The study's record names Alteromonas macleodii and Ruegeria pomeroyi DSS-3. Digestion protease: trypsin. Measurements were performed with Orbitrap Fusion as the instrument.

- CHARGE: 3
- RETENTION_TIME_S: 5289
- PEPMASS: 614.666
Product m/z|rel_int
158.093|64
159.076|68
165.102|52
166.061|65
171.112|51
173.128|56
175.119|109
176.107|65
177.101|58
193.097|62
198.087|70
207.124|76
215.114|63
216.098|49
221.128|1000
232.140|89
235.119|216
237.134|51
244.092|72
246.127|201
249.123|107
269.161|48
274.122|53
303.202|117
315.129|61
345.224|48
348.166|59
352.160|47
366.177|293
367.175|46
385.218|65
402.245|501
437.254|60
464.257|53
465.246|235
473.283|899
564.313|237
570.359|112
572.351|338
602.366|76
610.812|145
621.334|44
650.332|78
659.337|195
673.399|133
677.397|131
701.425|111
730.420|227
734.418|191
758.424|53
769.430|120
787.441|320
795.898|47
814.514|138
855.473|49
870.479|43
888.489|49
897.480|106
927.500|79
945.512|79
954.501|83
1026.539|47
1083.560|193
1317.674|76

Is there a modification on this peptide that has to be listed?
Negative.

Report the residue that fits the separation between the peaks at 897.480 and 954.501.
The distance between the peaks is 57.021, which fits the residue mass of glycine (G), 57.021.

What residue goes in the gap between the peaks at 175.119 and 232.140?
The gap comes to 57.021. The residue that fits is glycine (G), residue mass 57.021.

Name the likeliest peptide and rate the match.
LDHVVLGYGTGGTVAGLGR (confidence 99%)

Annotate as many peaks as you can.
158.093 y1-NH3
159.076 int(GT)
171.112 int(LG)
175.119 y1
198.087 int(GTG-H2O)
215.114 y2-NH3
216.098 int(GTG)
232.140 y2
237.134 int(HV)
345.224 y3
348.166 b3-H2O
352.160 int(DHV)
366.177 b3
385.218 y4-NH3
402.245 y4
464.257 y11-H2O^2+
465.246 b4
473.283 y5
564.313 b5
572.351 y6
673.399 y7
677.397 b6
730.420 y8
734.418 b7
769.430 y9-H2O
787.441 y9
870.479 y10-H2O
888.489 y10
897.480 b8
927.500 y11-H2O
945.512 y11
954.501 b9
Apparently also in the isolation window: TFC(+57.02)IPHGGGGPGMGPIGVK/3 at m/z 613.64, with b2 249.123, y3 303.202, y6 570.359, y8 758.424, y9 855.473, y12 1026.539, y13 1083.560, y15 1317.674